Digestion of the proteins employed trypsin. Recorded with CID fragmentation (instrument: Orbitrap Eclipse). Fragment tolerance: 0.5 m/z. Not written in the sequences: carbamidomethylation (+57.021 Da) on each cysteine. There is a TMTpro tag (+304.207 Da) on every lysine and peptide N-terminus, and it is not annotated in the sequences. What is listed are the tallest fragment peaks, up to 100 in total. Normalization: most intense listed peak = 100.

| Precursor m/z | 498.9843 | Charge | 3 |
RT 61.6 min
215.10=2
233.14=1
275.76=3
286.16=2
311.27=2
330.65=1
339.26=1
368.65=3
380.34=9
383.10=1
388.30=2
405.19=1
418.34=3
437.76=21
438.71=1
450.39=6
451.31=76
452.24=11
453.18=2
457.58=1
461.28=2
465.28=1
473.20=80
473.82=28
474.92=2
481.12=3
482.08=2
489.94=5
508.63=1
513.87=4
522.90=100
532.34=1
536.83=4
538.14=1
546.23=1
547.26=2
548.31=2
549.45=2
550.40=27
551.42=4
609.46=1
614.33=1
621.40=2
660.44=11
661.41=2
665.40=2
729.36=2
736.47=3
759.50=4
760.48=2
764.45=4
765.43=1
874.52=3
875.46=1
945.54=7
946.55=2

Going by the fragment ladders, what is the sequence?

The 3+ precursor at m/z 498.9843 corresponds to a neutral mass of 1493.931 Da.

The y ladder begins at 19.018 (water plus a proton) and is read from the C-terminus:
y1 451.31: +432.29 = K(+304.21)
y2 550.40: +99.09 = V
y3 621.40: +71.00 = A
y4 736.47: +115.07 = D
From the final y ion to the whole peptide (MH+): 758.47 = a gap (residues unknown)

Beginning at a proton (1.007), read the b ions from the N-terminus:
b? 660.44: +659.43 = a gap (residues unknown)
b? 759.50: +99.06 = V
b? 874.52: +115.02 = D
b? 945.54: +71.02 = A
Last b ion to whole peptide (MH+, less water): 531.39 = possibly K(+304.21) + V

Together the steps give (659.43 Da)VDAVK, with each open stretch written as its mass.

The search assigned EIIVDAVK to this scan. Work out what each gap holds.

[+304.2071]-EII weighs 659.418, for the gap of 659.43.
Its calculated mass is 1493.931 Da, and the precursor gives 1493.931.

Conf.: 99%
Fragment ions: y1 = 451.31, y2 = 550.40, y2^2+ = 275.76, y3 = 621.40, y4 = 736.47, y4^2+ = 368.65, y5^2+ = 418.34, b3 = 660.44, b4 = 759.50, b4^2+ = 380.34, b5 = 874.52, b5^2+ = 437.76, b6 = 945.54, b6^2+ = 473.20, b7^2+ = 522.90, b7-H2O^2+ = 513.87, y1 iso1 = 452.24, y2 iso1 = 551.42, b3 iso1 = 661.41, b4 iso1 = 760.48, b5 iso1 = 875.46, b6 iso1 = 946.55